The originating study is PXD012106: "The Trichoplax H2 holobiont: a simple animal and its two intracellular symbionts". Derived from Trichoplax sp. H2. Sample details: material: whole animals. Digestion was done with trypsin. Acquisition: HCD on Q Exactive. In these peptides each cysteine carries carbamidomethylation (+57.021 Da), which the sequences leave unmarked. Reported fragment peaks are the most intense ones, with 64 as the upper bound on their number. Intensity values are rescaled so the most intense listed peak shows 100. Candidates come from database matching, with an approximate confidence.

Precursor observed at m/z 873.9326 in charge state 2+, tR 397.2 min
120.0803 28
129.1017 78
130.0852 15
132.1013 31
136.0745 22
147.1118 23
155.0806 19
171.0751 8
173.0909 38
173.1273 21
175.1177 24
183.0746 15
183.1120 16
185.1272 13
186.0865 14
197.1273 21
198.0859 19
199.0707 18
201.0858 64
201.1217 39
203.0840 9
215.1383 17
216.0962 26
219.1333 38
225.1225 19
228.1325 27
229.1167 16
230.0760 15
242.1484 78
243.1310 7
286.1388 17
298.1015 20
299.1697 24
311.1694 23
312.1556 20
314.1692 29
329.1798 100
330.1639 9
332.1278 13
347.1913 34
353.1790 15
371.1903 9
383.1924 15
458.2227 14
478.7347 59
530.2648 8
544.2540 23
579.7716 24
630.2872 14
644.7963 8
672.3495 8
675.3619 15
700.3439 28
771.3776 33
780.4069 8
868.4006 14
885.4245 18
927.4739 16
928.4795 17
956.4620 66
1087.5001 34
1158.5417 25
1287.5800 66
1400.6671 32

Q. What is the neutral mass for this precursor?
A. By the relation M = (m/z − 1.00728) × 2, M is 1745.851 Da.

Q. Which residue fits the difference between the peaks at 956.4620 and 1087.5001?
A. The gap equals 131.0381 and corresponds to methionine (M), which has a residue mass of 131.0405.

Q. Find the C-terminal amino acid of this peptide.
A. The residue is leucine or isoleucine (L/I).

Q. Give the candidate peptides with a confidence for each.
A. KAEEELANAMAELQSI 99%

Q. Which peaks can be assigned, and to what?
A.
| m/z | ion |
|---|---|
| 329.1798 | b3 |
| 242.1484 | int LQ |
| 956.4620 | b9 |
| 1287.5800 | b12 |
| 201.0858 | int AE |
| 478.7347 | b9(2+) |
| 201.1217 | y2-H2O |
| 219.1333 | y2 |
| 173.0909 | int AE-CO |
| 347.1913 | y3 |
| 1087.5001 | b10 |
| 771.3776 | b7 |
| 1400.6671 | b13 |
| 132.1013 | y1 |
| 314.1692 | int ELA |
| 700.3439 | b6 |
| 216.0962 | int QS |
| 1158.5417 | b11 |
| 579.7716 | b11(2+) |
| 299.1697 | int LAN |
| 544.2540 | b10(2+) |
| 311.1694 | b3-H2O |
| 312.1556 | b3-NH3 |
| 198.0859 | int QS-H2O |
| 225.1225 | int EL-H2O |
| 885.4245 | b8 |
| 215.1383 | int EL-CO |
| 183.1120 | b2-NH3 |
| 353.1790 | int ELQ-H2O |
| 183.0746 | int AE-H2O |
| 458.2227 | b4 |
| 868.4006 | b8-NH3 |
| 186.0865 | int AN |
| 332.1278 | int MAE |
| 185.1272 | int LA |
| 330.1639 | y3-NH3 |
| 203.0840 | int AM |
| 371.1903 | int ELQ |
| 672.3495 | a6 |
| 243.1310 | int EL |

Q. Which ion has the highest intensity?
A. Peak m/z 329.1798 -> b3: the first 3 residues (KAE), charge 1+.